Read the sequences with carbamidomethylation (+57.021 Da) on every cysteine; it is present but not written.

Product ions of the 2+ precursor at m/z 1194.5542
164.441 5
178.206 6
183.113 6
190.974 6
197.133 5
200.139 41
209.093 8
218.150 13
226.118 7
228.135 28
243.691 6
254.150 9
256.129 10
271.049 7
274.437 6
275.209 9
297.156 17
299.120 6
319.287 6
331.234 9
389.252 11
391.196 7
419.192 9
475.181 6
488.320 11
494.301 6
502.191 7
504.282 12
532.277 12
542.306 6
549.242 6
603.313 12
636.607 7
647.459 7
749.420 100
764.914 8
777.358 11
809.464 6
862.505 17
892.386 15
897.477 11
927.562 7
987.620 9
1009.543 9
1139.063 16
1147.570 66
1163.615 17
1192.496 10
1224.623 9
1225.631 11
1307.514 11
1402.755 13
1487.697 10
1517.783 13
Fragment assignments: 218.150 = y2 +AK, 331.234 = y3 +I, 494.301 = y4 +Y, 749.420 = y7 +PGT, 862.505 = y8 +L, 1009.543 = y9 +M[+15.9949], 1224.623 = y11 +SQ, 228.135 = b2 +NI, 297.156 = b3-H2O, 200.139 = a2, 256.129 = internal PGT, 419.192 = internal PGTY, 532.277 = internal PGTYI, 603.313 = internal PGTYIA, 1225.631 = y11 M+1
Potential peptides:
  NISASNDTVDM[+15.9949]SQM[+15.9949]LPGTYIAK (0.90)
Modifications: oxidation on M11 and oxidation on M14; Elemental formula: C99H162N26O38S2; Monoisotopic mass: 2387.0985 Da; Mass error: -1.9 ppm; Intensity explained: 43%; From protein: Secretion system C-terminal sorting domain-containing protein (Fjoh_2150, A5FHZ4); Residues whose order the peaks leave open: N1-I2, S3-M11, S12-Q13, P16-T18, A21-K22

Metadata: The sample comes from Flavobacterium johnsoniae UW101. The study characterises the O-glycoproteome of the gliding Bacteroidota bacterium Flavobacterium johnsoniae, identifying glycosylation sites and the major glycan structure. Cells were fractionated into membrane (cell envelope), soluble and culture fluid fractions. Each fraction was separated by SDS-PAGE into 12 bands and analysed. The sample: strain: UW101; extract: SDS-PAGE gel bands, trypsin digest. Enzyme: trypsin. The measurements were made on Orbitrap Fusion Lumos.